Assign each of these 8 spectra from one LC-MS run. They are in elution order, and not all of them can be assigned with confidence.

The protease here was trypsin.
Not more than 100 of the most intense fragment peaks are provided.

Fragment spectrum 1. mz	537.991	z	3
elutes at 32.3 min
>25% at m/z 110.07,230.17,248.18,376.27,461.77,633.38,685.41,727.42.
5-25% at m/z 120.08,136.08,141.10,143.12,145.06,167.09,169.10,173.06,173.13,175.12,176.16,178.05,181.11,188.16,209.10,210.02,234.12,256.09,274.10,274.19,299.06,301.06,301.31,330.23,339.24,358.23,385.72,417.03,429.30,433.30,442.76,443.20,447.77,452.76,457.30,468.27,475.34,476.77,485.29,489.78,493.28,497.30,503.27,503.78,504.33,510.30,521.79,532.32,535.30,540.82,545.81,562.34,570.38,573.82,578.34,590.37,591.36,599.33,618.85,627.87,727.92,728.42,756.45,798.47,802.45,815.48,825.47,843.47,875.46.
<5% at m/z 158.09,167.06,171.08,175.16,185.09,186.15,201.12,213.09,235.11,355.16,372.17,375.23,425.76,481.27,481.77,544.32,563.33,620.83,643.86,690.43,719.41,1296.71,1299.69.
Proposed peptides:
#1 (tmt)-QVLGTH(cam)VSQK(tmt) [0.90]
PTMs: a TMT 6/10/11-plex tag on the N-terminus, carbamidomethylation on H6 and a TMT 6/10/11-plex tag on K10
Explained peaks: {"immonium H": 110.07, "tag ion": 230.17, "a1+": 330.23, "b1+": 358.23, "y1+": 376.27, "a2+": 429.30, "y5++": 442.76, "b6-H2O++": 452.76, "b2+": 457.30, "b6++": 461.77, "y6++": 493.28, "y2+": 504.33, "y7++": 521.79, "parent-NH3+++": 532.32, "b8-H2O++": 545.81, "b3+": 570.38, "y8++": 578.34, "y3+": 591.36, "b9++": 618.85, "y9++": 627.87, "y4+": 690.43}

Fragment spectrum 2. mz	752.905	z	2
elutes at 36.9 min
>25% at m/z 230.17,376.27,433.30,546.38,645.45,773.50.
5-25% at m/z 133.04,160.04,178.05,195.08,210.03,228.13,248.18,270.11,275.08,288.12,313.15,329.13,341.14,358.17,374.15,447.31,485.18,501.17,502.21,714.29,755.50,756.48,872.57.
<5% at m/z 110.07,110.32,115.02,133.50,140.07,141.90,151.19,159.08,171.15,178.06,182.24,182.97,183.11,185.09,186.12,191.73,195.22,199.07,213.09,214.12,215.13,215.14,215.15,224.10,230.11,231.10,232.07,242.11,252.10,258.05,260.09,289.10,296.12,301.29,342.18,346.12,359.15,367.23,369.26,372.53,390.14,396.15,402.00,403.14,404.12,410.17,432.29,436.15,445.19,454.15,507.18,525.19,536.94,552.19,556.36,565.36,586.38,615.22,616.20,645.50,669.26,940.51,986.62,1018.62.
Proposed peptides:
#1 ETGAC(cam)NVQVIGK(tmt) [0.99]
PTMs: carbamidomethylation on C5 and a TMT 6/10/11-plex tag on K12
Explained peaks: {"immonium C(cam)": 133.04, "int TG": 159.08, "int NV-CO": 186.12, "b2-H2O+": 213.09, "int NV": 214.12, "int VQ": 228.13, "int TGA": 230.11, "tag ion": 230.17, "b2+": 231.10, "int AC(cam)": 232.07, "b3-H2O+": 270.11, "int C(cam)N": 275.08, "b3+": 288.12, "int GAC(cam)": 289.10, "b4-H2O+": 341.14, "int NVQ": 342.18, "int AC(cam)N": 346.12, "b4+": 359.15, "int C(cam)NV": 374.15, "y1+": 376.27, "int TGAC(cam)": 390.14, "int GAC(cam)N": 403.14, "y2+": 433.30, "int AC(cam)NV": 445.19, "b5-H2O+": 501.17, "int C(cam)NVQ": 502.21, "y3+": 546.38, "b6-H2O+": 615.22, "b6-NH3+": 616.20, "y4+": 645.45, "b7-H2O+": 714.29, "y5-NH3+": 756.48, "y5+": 773.50, "y6+": 872.57, "y7+": 986.62}

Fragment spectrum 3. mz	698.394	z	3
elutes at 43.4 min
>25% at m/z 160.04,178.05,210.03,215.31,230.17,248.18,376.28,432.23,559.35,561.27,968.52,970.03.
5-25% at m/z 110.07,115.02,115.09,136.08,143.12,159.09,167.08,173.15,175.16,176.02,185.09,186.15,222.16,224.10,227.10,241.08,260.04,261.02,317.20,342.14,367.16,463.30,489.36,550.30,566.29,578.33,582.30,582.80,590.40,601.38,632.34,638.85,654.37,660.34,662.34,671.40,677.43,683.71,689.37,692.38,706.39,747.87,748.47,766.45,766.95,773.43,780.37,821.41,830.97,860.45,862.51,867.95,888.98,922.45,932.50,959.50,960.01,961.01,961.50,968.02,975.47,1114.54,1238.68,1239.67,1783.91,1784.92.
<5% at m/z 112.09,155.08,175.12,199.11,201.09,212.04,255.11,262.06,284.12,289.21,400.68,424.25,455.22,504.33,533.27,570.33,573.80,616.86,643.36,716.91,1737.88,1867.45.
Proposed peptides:
#1 (tmt)-SDEVLSDRVNASTLK(tmt) selected as M+1 [0.99]
PTMs: a TMT 6/10/11-plex tag on the N-terminus and a TMT 6/10/11-plex tag on K15
Explained peaks: {"immonium R-NH3": 112.09, "tag ion": 230.17, "a1+": 289.21, "b1+": 317.20, "y1+": 376.28, "b2+": 432.23, "y2+": 489.36, "a3+": 533.27, "y8++": 559.35, "b3+": 561.27, "b8++": 566.29, "y3+": 590.40, "y9++": 616.86, "a4+": 632.34, "b4+": 660.34, "y4+": 677.43, "parent-NH3+++": 692.38, "y11++": 716.91, "y5+": 748.47, "y12++": 766.45, "y12++ isotope": 766.95, "b5+": 773.43, "y13++": 830.97, "b6+": 860.45, "y6+": 862.51, "b7+": 975.47, "b8-NH3+": 1114.54}

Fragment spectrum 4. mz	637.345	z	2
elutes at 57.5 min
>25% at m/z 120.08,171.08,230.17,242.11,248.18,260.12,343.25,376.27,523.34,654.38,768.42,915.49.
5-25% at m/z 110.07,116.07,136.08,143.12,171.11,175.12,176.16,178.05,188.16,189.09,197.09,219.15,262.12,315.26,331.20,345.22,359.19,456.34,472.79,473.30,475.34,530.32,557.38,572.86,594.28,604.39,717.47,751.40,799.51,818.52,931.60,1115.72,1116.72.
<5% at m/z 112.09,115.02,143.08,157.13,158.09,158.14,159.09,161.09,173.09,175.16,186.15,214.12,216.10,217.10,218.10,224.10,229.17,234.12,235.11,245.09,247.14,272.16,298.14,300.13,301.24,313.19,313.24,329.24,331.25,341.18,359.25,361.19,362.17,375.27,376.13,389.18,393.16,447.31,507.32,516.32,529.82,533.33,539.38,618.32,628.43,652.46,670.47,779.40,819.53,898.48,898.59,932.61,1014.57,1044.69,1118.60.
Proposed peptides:
#1 STAVFNMFK(tmt) [0.99]
PTMs: a TMT 6/10/11-plex tag on K9
Explained peaks: {"immonium F": 120.08, "int AV-CO": 143.12, "a2+": 161.09, "b2-H2O+": 171.08, "int AV": 171.11, "int TA": 173.09, "b2+": 189.09, "int VF-CO": 219.15, "tag ion": 230.17, "int FN-CO": 234.12, "b3-H2O+": 242.11, "int VF": 247.14, "b3+": 260.12, "int FN": 262.12, "int TAV": 272.16, "a4+": 331.20, "b4-H2O+": 341.18, "b4+": 359.19, "y1-NH3+": 359.25, "int VFN": 361.19, "y1+": 376.27, "int FNM": 393.16, "y2+": 523.34, "y3+": 654.38, "y4-NH3+": 751.40, "y4+": 768.42, "y5+": 915.49}

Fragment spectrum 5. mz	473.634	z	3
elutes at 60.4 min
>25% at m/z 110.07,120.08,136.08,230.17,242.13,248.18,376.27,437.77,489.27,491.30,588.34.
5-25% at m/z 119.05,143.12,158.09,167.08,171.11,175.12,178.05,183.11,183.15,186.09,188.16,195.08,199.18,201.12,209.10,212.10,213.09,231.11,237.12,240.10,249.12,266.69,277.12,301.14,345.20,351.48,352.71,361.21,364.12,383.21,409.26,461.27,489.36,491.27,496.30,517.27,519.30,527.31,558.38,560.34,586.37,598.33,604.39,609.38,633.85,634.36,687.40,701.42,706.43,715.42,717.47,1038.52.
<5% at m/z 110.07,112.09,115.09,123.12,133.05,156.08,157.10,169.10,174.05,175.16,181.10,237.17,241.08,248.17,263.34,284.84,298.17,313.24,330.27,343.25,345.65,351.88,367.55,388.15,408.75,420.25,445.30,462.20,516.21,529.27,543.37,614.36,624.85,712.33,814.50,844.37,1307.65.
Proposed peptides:
#1 (tmt)-MQVILLDK(tmt) selected as M+1 [0.99]
PTMs: a TMT 6/10/11-plex tag on the N-terminus and a TMT 6/10/11-plex tag on K8
Explained peaks: {"tag ion": 230.17, "b1+": 361.21, "y1+": 376.27, "a2+": 461.27, "b2+": 489.27, "y2+": 491.30, "a3+": 560.34, "y3-H2O+": 586.37, "b3+": 588.34, "y3+": 604.39, "b4+": 701.42, "y4+": 717.47, "b5+": 814.50}

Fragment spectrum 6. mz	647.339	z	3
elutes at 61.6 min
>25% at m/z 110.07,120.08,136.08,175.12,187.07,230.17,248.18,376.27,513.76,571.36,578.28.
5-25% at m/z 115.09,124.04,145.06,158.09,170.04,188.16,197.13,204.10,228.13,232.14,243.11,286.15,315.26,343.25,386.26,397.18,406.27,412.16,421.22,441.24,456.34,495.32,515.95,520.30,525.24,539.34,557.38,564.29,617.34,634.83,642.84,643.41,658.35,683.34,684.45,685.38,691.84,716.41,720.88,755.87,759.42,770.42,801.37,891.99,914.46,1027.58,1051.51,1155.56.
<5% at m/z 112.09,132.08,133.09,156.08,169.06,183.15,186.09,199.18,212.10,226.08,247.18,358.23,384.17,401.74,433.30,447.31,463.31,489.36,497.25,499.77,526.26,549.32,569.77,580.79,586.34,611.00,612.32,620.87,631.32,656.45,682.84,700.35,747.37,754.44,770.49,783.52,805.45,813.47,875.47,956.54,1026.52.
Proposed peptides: unidentified

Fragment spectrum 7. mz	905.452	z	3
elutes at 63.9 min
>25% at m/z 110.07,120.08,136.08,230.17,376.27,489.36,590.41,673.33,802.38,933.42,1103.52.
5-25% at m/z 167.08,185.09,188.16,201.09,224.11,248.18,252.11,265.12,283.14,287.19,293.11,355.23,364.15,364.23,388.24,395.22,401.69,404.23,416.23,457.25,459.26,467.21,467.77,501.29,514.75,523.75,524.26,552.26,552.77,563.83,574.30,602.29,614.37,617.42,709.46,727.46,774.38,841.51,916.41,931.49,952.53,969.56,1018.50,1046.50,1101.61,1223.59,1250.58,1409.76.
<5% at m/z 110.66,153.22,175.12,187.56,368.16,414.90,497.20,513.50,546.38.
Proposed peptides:
#1 (tmt)-GEGEAEMLGFYEAMQNHTIK(tmt) selected as M+1 [0.99]
PTMs: a TMT 6/10/11-plex tag on the N-terminus and a TMT 6/10/11-plex tag on K20
Explained peaks: {"immonium H": 110.07, "immonium F": 120.08, "immonium Y": 136.08, "int EA": 201.09, "int NH-CO": 224.11, "tag ion": 230.17, "int NH": 252.11, "int YE-CO": 265.12, "b1+": 287.19, "int YE": 293.11, "y4-H2O++": 355.23, "int YEA": 364.15, "y4++": 364.23, "int GFY": 368.16, "y1+": 376.27, "a2+": 388.24, "b2+": 416.23, "y2+": 489.36, "int GFYE": 497.20, "a4+": 574.30, "y3+": 590.41, "b4+": 602.29, "b5+": 673.33, "y4-H2O+": 709.46, "y4+": 727.46, "a6+": 774.38, "b6+": 802.38, "y5+": 841.51, "b7+": 933.42, "y6-NH3+": 952.53, "y6+": 969.56, "a8+": 1018.50, "b8+": 1046.50, "b9+": 1103.52, "b10+": 1250.58}

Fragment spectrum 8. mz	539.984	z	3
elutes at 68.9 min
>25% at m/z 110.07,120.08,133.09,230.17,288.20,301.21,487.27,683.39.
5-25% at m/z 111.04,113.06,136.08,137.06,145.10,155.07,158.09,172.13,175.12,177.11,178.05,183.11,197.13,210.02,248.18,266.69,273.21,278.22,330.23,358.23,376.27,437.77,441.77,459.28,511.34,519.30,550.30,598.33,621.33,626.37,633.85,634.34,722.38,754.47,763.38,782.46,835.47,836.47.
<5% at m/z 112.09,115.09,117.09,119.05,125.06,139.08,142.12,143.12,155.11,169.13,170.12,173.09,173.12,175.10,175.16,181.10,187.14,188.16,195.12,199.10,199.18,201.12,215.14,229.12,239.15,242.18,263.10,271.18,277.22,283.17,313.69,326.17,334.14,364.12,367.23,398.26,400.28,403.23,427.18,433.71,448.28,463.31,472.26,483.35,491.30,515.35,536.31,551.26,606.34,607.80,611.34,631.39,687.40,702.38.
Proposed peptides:
#1 (tmt)-APIDGVITAFDLR selected as M+1 [0.90]
PTMs: a TMT 6/10/11-plex tag on the N-terminus
Explained peaks: {"immonium R-NH3": 112.09, "immonium F": 120.08, "y1-NH3+": 158.09, "y1+": 175.12, "tag ion": 230.17, "y2-NH3+": 271.18, "a1+": 273.21, "y2+": 288.20, "b1+": 301.21, "int PID": 326.17, "int AFD": 334.14, "b2+": 398.26, "y3+": 403.23, "a3+": 483.35, "b3+": 511.34, "y4+": 550.30, "y5+": 621.33, "b4+": 626.37, "b5+": 683.39, "y6+": 722.38, "a6+": 754.47, "b6+": 782.46, "y7+": 835.47, "y7+ isotope": 836.47}